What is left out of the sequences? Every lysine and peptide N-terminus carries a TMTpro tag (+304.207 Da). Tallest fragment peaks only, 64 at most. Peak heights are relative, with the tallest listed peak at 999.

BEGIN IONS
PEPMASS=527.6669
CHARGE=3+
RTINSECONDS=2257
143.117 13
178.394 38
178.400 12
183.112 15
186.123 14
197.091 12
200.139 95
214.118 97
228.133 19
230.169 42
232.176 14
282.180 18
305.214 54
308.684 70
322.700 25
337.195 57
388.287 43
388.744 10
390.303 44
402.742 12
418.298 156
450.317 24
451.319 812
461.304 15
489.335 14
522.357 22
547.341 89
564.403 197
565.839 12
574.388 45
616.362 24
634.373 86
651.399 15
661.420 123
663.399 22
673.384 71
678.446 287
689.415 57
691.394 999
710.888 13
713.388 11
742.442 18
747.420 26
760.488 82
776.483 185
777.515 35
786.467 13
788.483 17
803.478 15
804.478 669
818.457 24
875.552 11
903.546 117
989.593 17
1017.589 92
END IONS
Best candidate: IESGIVNIK
P(correct): 99%
Could also be: none
Mods: only the fixed ones
Share of listed intensity explained: 86%
Bonds covered: 8 of 8
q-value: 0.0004
Taxon: Saccharomyces cerevisiae
Residues whose order the peaks leave open: none
Explained peaks:
int. VN-CO 186.123
int. NI-CO 200.139
int. VN 214.118
int. NI 228.133
tag ion 305.214
a1 390.303
b1 418.298
y1 451.319
b2 547.341
y2 564.403
b3-H2O 616.362
b3 634.373
y3-NH3 661.420
a4 663.399
b4-H2O 673.384
y3 678.446
b4 691.394
y4-NH3 760.488
a5 776.483
y4 777.515
b5-H2O 786.467
b5 804.478
a6 875.552
b6 903.546
a7 989.593
b7 1017.589

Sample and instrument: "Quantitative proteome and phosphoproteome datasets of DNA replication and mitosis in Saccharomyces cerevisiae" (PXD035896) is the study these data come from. The biological source of the sample is Saccharomyces cerevisiae. Sample conditions: strain: W303; material: cells; genotype: wild type; medium: YEPD (yeast extract, peptone, glucose); method: TMT isobaric labelling. The protein sample was treated with trypsin for digestion. Fragmentation technique: HCD.